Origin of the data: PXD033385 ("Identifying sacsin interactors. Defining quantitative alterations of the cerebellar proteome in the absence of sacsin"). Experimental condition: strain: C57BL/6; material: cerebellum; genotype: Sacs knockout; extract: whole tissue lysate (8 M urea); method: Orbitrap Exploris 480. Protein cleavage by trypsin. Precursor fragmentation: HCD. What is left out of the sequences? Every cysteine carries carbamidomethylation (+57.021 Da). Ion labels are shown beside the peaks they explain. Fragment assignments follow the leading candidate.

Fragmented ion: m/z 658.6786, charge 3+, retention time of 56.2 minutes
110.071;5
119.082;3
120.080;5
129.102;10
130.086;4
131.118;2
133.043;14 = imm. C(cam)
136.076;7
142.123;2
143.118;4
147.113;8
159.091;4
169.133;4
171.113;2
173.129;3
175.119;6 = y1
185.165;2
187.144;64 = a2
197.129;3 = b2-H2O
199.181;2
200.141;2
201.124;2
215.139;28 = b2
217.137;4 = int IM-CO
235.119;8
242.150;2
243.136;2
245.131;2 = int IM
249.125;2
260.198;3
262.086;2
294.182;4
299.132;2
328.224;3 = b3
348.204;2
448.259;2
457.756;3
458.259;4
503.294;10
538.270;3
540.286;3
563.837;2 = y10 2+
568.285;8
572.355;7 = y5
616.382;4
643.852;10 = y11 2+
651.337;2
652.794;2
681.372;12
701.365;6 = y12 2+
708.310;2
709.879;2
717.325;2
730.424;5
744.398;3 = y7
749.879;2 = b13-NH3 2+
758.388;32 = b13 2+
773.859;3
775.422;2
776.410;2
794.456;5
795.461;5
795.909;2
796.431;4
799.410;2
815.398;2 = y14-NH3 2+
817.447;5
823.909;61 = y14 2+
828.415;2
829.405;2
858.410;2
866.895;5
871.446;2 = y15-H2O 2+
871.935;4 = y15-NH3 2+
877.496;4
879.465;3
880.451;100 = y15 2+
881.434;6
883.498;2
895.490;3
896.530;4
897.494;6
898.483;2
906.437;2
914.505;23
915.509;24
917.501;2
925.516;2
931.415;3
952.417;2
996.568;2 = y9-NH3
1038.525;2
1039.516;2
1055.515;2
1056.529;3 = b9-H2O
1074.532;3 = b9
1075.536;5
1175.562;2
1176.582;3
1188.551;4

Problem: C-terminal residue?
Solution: Residue: arginine (R).

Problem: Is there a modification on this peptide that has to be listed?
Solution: Nope.

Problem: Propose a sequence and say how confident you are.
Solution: TIIMNDCIIRGDLANVR
Posterior probability: 0.99

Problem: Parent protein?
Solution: Dynactin subunit 5 (Dctn5, Q9QZB9, Mus musculus), residues 40 to 56.

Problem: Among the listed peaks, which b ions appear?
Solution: b2, b3, b9 and b13.

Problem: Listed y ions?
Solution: y1, y5, y7, y10, y11, y12, y14 and y15.

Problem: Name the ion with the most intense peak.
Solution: What appears at m/z 880.451 is y15 2+, namely the last 15 residues (IMNDCIIRGDLANVR), charge 2+.